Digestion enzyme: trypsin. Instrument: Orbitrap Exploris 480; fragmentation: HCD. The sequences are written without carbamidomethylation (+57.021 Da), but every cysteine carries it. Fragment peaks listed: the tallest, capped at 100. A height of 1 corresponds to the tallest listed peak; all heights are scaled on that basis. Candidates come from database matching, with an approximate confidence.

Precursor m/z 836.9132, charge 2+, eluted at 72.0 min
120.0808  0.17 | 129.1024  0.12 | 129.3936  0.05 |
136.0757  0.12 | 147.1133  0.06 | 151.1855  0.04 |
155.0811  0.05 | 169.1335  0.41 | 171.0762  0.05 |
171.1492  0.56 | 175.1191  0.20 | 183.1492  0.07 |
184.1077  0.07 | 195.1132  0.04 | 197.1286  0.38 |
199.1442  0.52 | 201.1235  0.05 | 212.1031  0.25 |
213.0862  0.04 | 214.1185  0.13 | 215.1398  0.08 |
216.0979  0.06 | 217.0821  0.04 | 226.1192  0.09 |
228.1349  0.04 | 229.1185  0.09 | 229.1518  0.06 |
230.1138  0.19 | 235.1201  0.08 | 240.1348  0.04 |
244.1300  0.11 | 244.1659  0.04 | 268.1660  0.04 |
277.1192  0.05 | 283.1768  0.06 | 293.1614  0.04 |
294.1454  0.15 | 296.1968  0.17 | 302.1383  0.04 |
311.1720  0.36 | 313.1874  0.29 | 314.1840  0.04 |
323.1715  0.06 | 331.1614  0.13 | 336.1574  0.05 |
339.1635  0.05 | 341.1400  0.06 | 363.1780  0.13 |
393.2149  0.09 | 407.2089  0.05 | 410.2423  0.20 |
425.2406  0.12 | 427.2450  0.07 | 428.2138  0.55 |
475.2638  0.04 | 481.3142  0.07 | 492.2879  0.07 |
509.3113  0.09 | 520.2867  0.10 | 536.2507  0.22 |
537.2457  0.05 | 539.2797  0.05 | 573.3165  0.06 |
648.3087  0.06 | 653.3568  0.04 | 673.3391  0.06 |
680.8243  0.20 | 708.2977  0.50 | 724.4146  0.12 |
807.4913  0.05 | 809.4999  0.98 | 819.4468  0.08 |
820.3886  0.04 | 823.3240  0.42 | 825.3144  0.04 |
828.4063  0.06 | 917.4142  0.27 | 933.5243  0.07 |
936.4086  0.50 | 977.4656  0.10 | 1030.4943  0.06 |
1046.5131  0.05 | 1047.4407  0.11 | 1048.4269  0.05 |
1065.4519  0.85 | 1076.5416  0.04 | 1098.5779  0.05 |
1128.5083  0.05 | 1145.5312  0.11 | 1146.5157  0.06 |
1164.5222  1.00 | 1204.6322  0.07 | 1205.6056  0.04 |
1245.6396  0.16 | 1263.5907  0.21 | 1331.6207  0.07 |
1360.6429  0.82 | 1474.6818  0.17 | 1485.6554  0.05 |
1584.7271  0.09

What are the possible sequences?
VVNPVVELDGDEMTR
Confidence: 0.99

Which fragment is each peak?
169.13  PV-CO internal
171.15  a2+
175.12  y1+
184.11  NP-CO internal
197.13  PV internal
199.14  b2+
201.12  VE-CO internal
212.10  NP internal
214.12  VN internal
229.12  VE internal
296.20  PVV internal
311.17  VNP internal
313.19  b3+
393.21  b4-NH3+
407.21  y3+
410.24  b4+
425.24  PVVE internal
481.31  a5+
509.31  b5+
536.25  y4+
680.82  y12++
708.30  y6+
823.32  y7+
828.41  precursor-NH3++
936.41  y8+
1047.44  y9-H2O+
1048.43  y9-NH3+
1065.45  y9+
1146.52  y10-H2O+
1164.52  y10+
1263.59  y11+
1360.64  y12+
1474.68  y13+